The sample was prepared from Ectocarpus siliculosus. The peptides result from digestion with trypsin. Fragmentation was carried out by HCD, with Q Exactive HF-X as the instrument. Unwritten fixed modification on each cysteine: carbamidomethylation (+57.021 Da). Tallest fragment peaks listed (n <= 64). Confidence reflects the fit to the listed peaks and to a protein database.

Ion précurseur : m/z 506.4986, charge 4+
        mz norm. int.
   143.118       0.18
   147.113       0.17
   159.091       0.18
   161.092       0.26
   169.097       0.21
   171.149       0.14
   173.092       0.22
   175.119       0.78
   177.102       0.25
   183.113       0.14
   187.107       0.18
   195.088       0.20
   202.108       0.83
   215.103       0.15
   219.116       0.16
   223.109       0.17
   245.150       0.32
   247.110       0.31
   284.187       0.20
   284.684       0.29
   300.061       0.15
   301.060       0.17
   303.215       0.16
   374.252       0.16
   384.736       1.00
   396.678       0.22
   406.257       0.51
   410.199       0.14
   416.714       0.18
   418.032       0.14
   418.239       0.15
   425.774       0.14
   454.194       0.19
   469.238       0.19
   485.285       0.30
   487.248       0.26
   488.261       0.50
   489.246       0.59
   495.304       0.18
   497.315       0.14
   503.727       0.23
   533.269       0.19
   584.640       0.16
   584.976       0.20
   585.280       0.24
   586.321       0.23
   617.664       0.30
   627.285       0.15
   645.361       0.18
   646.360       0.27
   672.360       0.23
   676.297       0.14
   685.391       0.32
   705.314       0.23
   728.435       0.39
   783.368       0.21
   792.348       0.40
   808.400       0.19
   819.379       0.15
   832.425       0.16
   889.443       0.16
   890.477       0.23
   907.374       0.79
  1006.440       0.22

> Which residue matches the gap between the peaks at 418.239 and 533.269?
The match is aspartate (D): gap 115.030, residue mass 115.027.

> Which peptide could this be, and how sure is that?
VDDKTIVM(ox)VVDSGDDDRK
Estimated probability: 99%
Not ruled out: none in contention

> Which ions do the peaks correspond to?
mz,ion
907.374,y8
792.348,y7
672.360,b6
503.727,y9++
705.314,y6
396.678,y7++
1006.440,y9
783.368,y14++
454.194,y8++
533.269,y4
187.107,a2
147.113,y1
303.215,y2
215.103,b2
418.239,y3

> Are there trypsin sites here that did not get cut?
Total missed: 2 (after K4 and R17).

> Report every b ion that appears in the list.
b2 and b6.

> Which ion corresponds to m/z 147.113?
That peak, m/z 147.113, is y1: the last residue (K), charge 1+.

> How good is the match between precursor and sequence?
Theoretical m/z = 506.4967, thus error = +3.8 ppm.